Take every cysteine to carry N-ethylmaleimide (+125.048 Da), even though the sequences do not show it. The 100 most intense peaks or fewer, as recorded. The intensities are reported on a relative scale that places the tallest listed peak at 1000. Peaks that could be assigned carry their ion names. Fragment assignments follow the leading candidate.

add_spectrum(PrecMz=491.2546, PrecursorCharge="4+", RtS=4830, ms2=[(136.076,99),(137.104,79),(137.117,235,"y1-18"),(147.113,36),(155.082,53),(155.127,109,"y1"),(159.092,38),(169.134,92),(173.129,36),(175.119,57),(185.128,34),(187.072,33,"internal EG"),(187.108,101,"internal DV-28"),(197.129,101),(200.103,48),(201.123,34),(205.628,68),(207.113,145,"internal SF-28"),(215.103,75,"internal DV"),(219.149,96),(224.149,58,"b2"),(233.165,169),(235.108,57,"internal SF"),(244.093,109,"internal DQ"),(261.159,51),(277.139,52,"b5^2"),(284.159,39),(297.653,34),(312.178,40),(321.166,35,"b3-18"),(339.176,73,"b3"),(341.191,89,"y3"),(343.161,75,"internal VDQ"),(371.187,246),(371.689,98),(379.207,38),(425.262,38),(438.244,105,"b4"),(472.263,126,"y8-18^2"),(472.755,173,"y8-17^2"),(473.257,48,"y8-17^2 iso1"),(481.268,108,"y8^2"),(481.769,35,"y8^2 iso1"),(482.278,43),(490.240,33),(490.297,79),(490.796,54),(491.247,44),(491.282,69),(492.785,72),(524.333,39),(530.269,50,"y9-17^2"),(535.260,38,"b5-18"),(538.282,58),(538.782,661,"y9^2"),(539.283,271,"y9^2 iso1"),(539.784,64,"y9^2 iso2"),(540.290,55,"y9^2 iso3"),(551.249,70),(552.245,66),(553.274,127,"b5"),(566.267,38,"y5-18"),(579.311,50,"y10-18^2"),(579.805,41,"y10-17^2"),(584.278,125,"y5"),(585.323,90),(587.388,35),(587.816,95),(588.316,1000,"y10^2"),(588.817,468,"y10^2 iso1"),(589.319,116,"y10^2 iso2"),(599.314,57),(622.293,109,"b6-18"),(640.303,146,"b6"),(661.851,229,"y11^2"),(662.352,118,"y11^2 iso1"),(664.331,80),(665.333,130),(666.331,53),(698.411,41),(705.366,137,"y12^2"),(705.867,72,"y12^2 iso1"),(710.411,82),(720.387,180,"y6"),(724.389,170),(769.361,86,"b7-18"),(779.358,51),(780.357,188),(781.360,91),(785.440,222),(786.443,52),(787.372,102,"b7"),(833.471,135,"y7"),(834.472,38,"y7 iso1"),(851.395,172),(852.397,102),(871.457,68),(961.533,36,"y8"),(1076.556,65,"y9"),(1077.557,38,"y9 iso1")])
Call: SK[Label:13C(6)15N(2)]DVDSFVDQLK[Label:13C(6)15N(2)]NEGEK[Label:13C(6)15N(2)]
Certainty: confident
Mods: a heavy SILAC label on K2, a heavy SILAC label on K12 and a heavy SILAC label on K17 | Theoretical neutral mass: 1960.9804 Da | Bond coverage: 13 of 16 | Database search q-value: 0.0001

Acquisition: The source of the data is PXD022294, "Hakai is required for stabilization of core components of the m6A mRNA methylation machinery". Species sampled: Drosophila melanogaster. Sample details: strain: S2R+; material: cells; silac mix: Hakai knockdown (heavy) vs lacZ control knockdown (light), forward. Proteolysis: trypsin. The fragmentation method was HCD, and the measurements were made on Q Exactive Plus.